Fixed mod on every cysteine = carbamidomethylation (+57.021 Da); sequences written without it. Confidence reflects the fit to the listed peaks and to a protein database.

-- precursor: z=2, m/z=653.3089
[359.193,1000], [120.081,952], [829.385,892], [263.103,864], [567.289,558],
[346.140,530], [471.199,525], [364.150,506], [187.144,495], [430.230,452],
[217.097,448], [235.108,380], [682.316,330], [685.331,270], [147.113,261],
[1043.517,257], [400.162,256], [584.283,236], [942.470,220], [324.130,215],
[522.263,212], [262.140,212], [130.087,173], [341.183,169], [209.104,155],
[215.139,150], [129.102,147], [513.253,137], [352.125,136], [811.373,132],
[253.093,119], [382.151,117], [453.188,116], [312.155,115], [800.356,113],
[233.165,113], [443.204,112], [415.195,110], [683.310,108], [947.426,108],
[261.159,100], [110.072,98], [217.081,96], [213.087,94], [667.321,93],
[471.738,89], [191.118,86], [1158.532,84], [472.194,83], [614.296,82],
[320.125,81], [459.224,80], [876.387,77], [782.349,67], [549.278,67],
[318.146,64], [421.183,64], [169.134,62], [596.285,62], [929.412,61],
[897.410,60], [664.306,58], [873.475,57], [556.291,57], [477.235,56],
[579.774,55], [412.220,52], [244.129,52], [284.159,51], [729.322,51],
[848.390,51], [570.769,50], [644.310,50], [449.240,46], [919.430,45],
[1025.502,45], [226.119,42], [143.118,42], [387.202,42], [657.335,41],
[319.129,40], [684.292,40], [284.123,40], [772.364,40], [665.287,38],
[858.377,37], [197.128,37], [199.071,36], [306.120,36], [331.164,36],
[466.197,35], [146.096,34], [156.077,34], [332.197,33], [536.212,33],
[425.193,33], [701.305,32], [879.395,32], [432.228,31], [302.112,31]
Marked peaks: [(110.072, "imm H"), (120.081, "imm F"), (129.102, "y1-H2O"), (130.087, "y1-NH3"), (147.113, "y1"), (187.144, "int TL-CO"), (197.128, "int TL-H2O"), (199.071, "int DT-H2O"), (209.104, "int HA"), (213.087, "int PD"), (215.139, "int TL"), (217.081, "int DT"), (233.165, "int LF-CO"), (235.108, "a2"), (244.129, "y2-H2O"), (253.093, "int DH"), (261.159, "int LF"), (262.140, "y2"), (263.103, "b2"), (284.123, "int APD"), (324.130, "int DHA"), (341.183, "y3-H2O"), (346.140, "b3-H2O"), (359.193, "y3"), (364.150, "b3"), (400.162, "int FDH"), (412.220, "y4-H2O"), (415.195, "y7(2+)"), (421.183, "int DHAP"), (430.230, "y4"), (449.240, "a4"), (459.224, "b4-H2O"), (471.199, "int FDHA"), (471.738, "y8(2+)"), (477.235, "b4"), (513.253, "y9-H2O(2+)"), (522.263, "y9(2+)"), (549.278, "y5-H2O"), (567.289, "y5"), (570.769, "y10-H2O(2+)"), (579.774, "y10(2+)"), (644.310, "prec-H2O(2+)"), (664.306, "y6-H2O"), (665.287, "y6-NH3"), (682.316, "y6"), (811.373, "y7-H2O"), (829.385, "y7"), (848.390, "a7"), (858.377, "b7-H2O"), (876.387, "b7"), (919.430, "a8"), (929.412, "b8-H2O"), (942.470, "y8"), (947.426, "b8"), (1025.502, "y9-H2O"), (1043.517, "y9")]
Proposed peptide: FDTLFDHAPDK (near certain, 99%)
PTMs: none
Formula: C60H84N14O19
Intensity explained: 78%
Bonds covered: 10 of 10
Precursor neutral mass: 1304.603 Da
Residues whose order the peaks leave open: none

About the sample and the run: The material is from Homo sapiens. Fragmentation: HCD.